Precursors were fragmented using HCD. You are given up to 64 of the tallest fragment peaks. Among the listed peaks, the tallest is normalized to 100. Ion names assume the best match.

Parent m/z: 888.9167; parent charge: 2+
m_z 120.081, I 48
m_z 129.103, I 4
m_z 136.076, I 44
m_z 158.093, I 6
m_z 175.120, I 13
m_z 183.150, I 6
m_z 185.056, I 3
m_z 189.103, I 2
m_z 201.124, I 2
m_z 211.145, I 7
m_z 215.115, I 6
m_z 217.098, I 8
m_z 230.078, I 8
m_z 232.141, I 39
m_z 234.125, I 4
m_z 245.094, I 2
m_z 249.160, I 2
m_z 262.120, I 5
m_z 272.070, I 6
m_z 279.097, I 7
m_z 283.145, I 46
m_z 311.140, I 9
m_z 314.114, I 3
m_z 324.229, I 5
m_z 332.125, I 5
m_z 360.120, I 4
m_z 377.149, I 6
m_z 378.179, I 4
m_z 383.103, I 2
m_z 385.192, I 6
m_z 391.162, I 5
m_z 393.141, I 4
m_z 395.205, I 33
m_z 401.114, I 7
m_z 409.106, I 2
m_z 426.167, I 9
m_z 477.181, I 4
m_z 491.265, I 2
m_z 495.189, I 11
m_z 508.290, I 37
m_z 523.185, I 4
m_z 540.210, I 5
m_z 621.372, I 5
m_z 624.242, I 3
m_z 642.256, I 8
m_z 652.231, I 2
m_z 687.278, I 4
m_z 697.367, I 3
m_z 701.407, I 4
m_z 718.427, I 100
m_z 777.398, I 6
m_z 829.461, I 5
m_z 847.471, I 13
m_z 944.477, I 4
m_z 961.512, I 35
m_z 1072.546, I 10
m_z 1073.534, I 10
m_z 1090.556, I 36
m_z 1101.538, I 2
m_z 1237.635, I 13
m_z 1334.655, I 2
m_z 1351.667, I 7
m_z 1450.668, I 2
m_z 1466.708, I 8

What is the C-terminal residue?
R, that is, arginine.

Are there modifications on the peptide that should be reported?
No modification to report.

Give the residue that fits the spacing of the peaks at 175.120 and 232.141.
The gap amounts to 57.021; the matching residue is glycine (G) at residue mass 57.021.

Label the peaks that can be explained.
  175.120 y(1)+
  232.141 y(2)+
  395.205 y(3)+
  508.290 y(4)+
  621.372 y(5)+
  718.427 y(6)+
  847.471 y(7)+
  961.512 y(8)+
  1090.556 y(9)+
  1237.635 y(10)+
  1351.667 y(11)+
  1466.708 y(12)+
  311.140 b(2)+
  426.167 b(3)+
  540.210 b(4)+
  687.278 b(5)+
  158.093 y(1)-NH3+
  215.115 y(2)-NH3+
  378.179 y(3)-NH3+
  491.265 y(4)-NH3+
  701.407 y(6)-NH3+
  829.461 y(7)-H2O+
  1072.546 y(9)-H2O+
  1073.534 y(9)-NH3+
  523.185 b(4)-NH3+
  283.145 a(2)+
  183.150 internal-PI-CO
  211.145 internal-PI
  230.078 internal-DN
  234.125 internal-NF-CO
  262.120 internal-NF
  279.097 internal-YD
  324.229 internal-PIL
  377.149 internal-DNF
  391.162 internal-NFE
  393.141 internal-YDN
  120.081 imm(F)
  136.076 imm(Y)

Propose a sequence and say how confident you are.
FYDNFENEPILYGR (0.99)

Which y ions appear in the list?
y1, y2, y3, y4, y5, y6, y7, y8, y9, y10, y11 and y12.

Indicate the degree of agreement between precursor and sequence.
+1.9 ppm, based on a calculated m/z of 888.9150.

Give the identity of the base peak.
The signal at m/z 718.427 corresponds to y(6)+, namely the last 6 residues (PILYGR), charge 1+.